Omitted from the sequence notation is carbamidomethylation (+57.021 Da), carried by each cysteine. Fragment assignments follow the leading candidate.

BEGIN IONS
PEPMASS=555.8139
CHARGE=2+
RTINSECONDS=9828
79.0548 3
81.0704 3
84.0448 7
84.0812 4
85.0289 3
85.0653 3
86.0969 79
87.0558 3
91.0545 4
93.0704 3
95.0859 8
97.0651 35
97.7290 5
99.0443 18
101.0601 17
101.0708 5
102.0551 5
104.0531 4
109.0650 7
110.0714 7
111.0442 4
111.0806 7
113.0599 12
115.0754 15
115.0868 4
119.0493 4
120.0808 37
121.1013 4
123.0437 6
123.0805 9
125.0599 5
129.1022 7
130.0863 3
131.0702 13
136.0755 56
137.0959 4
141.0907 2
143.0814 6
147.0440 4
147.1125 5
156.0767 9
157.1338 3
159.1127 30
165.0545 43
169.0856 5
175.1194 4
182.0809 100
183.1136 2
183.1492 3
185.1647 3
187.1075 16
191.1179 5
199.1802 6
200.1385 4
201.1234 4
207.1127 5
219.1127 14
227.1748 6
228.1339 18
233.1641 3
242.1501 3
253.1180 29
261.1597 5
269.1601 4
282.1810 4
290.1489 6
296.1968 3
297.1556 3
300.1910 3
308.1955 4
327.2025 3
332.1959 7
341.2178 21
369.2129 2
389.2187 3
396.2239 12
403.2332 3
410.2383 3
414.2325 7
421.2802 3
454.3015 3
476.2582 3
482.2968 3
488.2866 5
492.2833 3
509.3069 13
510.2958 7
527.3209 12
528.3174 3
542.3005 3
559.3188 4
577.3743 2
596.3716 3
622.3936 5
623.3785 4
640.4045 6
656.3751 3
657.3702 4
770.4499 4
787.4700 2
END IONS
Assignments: 86.0969 -> imm(L/I), 87.0558 -> imm(N), 115.0868 -> internal AA-CO, 120.0808 -> imm(F), 136.0755 -> imm(Y), 143.0814 -> internal AA, 159.1127 -> a2, 182.0809 -> y1, 187.1075 -> b2, 191.1179 -> internal FA-CO, 199.1802 -> internal LL-CO, 200.1385 -> internal IN-CO, 219.1127 -> internal FA, 227.1748 -> internal LL, 228.1339 -> internal IN, 233.1641 -> internal LF-CO, 253.1180 -> y2, 261.1597 -> internal LF, 282.1810 -> b3-H2O, 290.1489 -> internal FAA, 300.1910 -> b3, 327.2025 -> internal VIN, 332.1959 -> internal LFA, 341.2178 -> internal INL, 396.2239 -> b4-H2O, 403.2332 -> internal LFAA, 414.2325 -> b4, 454.3015 -> internal INLL, 488.2866 -> internal NLLF, 509.3069 -> b5-H2O, 510.2958 -> b5-NH3, 527.3209 -> b5, 622.3936 -> b6-H2O, 623.3785 -> b6-NH3, 640.4045 -> b6, 770.4499 -> b7-NH3, 787.4700 -> b7
Proposed peptide: SVINLLFAAY - almost certain
PTMs: none; Chemical formula: C54H83N11O14; Precursor error: +1.0 ppm; Bonds covered: 8 of 9; From protein: Glutaminase kidney isoform, mitochondrial (Gls, D3Z7P3); Position in protein: 558-567; Termini: one end was not made by the enzyme; Stretches of unproven order: S1-V2

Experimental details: Source organism: Mus musculus. Sample conditions: material: whole brain; genotype: wild type (Grb2 fl/fl control). Proteins were proteolysed with trypsin. Instrument used: Q Exactive Plus. Fragmentation used: HCD.